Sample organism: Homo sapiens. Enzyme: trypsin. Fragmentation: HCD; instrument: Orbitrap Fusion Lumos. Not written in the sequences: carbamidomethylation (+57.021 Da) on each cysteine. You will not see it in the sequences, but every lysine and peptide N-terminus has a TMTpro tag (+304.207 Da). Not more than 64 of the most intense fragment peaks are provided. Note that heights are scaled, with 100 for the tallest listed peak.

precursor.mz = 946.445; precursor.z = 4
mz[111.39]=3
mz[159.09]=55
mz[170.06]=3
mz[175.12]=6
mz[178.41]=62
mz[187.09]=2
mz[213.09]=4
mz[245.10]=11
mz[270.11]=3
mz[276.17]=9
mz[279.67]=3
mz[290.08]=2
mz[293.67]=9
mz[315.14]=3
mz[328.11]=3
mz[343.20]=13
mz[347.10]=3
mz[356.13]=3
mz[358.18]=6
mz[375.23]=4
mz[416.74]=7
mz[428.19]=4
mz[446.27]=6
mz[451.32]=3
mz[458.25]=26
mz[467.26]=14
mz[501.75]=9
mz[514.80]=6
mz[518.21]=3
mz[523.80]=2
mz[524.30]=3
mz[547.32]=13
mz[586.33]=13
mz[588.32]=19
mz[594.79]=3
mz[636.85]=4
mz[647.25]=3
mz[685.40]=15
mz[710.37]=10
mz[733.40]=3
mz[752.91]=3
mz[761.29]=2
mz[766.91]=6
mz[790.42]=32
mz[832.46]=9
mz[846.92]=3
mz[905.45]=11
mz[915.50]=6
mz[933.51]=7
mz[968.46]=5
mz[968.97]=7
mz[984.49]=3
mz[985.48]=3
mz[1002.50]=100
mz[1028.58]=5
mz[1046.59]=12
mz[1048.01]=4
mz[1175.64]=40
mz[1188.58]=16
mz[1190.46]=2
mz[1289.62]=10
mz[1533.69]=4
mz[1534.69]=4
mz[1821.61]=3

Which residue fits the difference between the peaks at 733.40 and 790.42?
The peaks are 57.02 apart, matching glycine (G) with residue mass 57.02.

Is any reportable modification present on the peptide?
Reportable modification: yes; oxidation on M10.

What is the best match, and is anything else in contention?
SGHVFTIEPM(+15.99)ICEGGWQDETWPDGWTAVTR - very strong

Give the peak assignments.
immonium W (159.09), y1+ (175.12), int PD (213.09), int PM(+15.99) (245.10), int PDG (270.11), y2+ (276.17), int CE (290.08), b3++ (293.67), int WQ (315.14), b4++ (343.20), int CEG (347.10), int PM(+15.99)I (358.18), y3+ (375.23), b5++ (416.74), y4+ (446.27), b6-H2O++ (458.25), b6++ (467.26), y9++ (501.75), b7-H2O++ (514.80), int PM(+15.99)IC (518.21), b7++ (523.80), b7++ isotope (524.30), y5+ (547.32), b3+ (586.33), b8++ (588.32), y10++ (594.79), b9++ (636.85), int PM(+15.99)ICE (647.25), b4+ (685.40), b10++ (710.37), y6+ (733.40), b11++ (766.91), y7+ (790.42), b5+ (832.46), b12++ (846.92), y8+ (905.45), b6-H2O+ (915.50), b6+ (933.51), b15++ (968.46), b15++ isotope (968.97), y9-H2O+ (984.49), y9-NH3+ (985.48), y9+ (1002.50), b7-H2O+ (1028.58), b7+ (1046.59), b8+ (1175.64), y10+ (1188.58), y11+ (1289.62), y13+ (1533.69), y13+ isotope (1534.69)

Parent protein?
Methionine aminopeptidase 1 (METAP1, P53582), residues 320 to 349.

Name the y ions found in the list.
y1, y2, y3, y4, y5, y6, y7, y8, y9, y10, y11 and y13.

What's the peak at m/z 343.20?
m/z 343.20 is due to b4++, that is, the first 4 residues (SGHV), charge 2+.